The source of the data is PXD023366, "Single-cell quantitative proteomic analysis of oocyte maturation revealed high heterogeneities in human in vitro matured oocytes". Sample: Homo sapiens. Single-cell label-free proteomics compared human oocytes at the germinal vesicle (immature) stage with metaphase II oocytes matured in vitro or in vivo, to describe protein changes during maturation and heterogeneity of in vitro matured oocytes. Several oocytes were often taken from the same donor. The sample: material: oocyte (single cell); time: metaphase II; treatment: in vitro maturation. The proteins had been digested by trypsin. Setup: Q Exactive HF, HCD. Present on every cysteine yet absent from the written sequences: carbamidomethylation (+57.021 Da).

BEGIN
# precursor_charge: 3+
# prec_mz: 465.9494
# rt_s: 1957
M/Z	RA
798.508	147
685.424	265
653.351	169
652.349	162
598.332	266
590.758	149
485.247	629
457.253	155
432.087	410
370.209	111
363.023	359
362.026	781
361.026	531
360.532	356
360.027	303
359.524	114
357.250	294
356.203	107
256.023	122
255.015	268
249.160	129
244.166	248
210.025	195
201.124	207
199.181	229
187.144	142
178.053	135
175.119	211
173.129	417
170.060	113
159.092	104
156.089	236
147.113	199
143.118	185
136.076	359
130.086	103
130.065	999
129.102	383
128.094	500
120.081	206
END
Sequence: RAQEILSQLPIK, probability 99%
Molecular formula: C62H110N18O18
Error: +1.3 ppm
Intensity explained: 23%
Bonds covered: 6 of 11
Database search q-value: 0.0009
Measured neutral mass: 1394.826 Da
Order taken from the database: R1-Q3, S7-L9, P10-I11
Annotation: y1 (147.113), y3 (357.250), y6 (685.424), y7 (798.508), b3 (356.203), b4 (485.247), b5 (598.332), y1-H2O (129.102), y1-NH3 (130.086), a4 (457.253)